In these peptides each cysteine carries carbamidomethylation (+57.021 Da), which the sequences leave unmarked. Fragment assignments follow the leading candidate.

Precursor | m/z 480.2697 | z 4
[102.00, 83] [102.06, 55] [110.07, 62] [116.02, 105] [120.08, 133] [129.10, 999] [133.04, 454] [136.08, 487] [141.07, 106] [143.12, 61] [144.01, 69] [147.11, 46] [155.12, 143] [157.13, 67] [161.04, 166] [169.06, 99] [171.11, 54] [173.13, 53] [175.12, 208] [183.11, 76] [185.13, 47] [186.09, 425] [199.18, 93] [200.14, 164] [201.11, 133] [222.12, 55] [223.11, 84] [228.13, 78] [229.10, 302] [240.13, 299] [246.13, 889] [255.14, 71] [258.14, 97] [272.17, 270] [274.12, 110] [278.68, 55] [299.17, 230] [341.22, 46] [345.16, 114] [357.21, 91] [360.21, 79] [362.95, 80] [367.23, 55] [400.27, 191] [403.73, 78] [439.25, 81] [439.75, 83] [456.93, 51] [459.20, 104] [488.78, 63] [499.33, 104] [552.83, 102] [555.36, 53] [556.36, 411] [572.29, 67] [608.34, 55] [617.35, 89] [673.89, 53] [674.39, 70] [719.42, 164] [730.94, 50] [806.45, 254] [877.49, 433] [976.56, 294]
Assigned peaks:
102.06  immonium E
133.04  a1
136.08  immonium Y
143.12  internal VA-CO
157.13  internal LA-CO
171.11  internal VA
175.12  y1
185.13  internal LA
186.09  internal AN
200.14  internal NL-CO
228.13  internal NL
240.13  internal EK-H2O
246.13  a2
255.14  y2-NH3
258.14  internal EK
272.17  y2
274.12  b2
278.68  y5²⁺
299.17  internal LAN
341.22  internal NLI
345.16  b3
357.21  internal EKV
360.21  y6²⁺
400.27  y3
403.73  y7²⁺
439.25  y8²⁺
439.75  y8²⁺+i
459.20  b4
488.78  y9²⁺
499.33  y4
552.83  y10²⁺
556.36  y5
572.29  b5
608.34  y11-H2O²⁺
617.35  y11²⁺
673.89  y12²⁺
674.39  y12²⁺+i
719.42  y6
806.45  y7
877.49  y8
976.56  y9
ID: CLANLIEKVASYGVKPR (almost certain)
Mods: only the fixed ones
Precursor mass error: -0.5 ppm
Cleavages seen: 15 of 16
Order not fixed by the main ion series: C1-L2

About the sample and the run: The sample comes from Rattus norvegicus. The sample: method: nanoLC-MS/MS, data-dependent acquisition, label-free. Peptides were generated by digestion with trypsin.